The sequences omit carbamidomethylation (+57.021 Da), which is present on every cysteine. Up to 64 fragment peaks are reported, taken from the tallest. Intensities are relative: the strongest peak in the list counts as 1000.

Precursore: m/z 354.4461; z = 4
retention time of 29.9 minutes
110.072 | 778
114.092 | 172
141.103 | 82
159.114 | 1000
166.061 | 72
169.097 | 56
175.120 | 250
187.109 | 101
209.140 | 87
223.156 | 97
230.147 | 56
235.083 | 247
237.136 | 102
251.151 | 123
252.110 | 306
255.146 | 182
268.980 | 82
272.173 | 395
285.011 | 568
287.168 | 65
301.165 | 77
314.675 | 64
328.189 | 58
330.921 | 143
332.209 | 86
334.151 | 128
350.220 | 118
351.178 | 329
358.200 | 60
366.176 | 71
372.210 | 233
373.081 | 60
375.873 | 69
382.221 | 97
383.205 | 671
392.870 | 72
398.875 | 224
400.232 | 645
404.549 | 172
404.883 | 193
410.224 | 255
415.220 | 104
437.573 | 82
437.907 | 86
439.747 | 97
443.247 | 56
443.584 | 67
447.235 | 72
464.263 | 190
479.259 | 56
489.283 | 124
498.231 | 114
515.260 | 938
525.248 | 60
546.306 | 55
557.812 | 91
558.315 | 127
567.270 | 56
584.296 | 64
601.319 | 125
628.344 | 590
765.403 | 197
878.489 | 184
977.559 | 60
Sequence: SVNHVIHIDQPR (99%)
Mods: none
Explained intensity: 71%
Source protein: Neprilysin (MME, P08473)
Residues: 212-223
Observed mass: 1413.755 Da
What each peak is: [(175.120, "y1"), (272.173, "y2"), (400.232, "y3"), (515.260, "y4"), (628.344, "y5"), (314.675, "y5++"), (765.403, "y6"), (383.205, "y6++"), (878.489, "y7"), (439.747, "y7++"), (977.559, "y8"), (489.283, "y8++"), (557.812, "y9++"), (372.210, "y9+++"), (410.224, "y10+++"), (443.247, "y11+++"), (187.109, "b2"), (255.146, "y2-NH3"), (382.221, "y3-H2O"), (498.231, "y4-NH3"), (169.097, "b2-H2O"), (159.114, "a2"), (209.140, "int(HV-CO)"), (223.156, "int(IH-CO)"), (237.136, "int(HV)"), (251.151, "int(IH)"), (252.110, "int(NH)"), (350.220, "int(HVI)"), (351.178, "int(VNH)"), (366.176, "int(HID)"), (464.263, "int(NHVI)"), (110.072, "immonium H"), (443.584, "y11+++ 13C")]

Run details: The sample was taken from Homo sapiens. Ion dissociation was performed by HCD.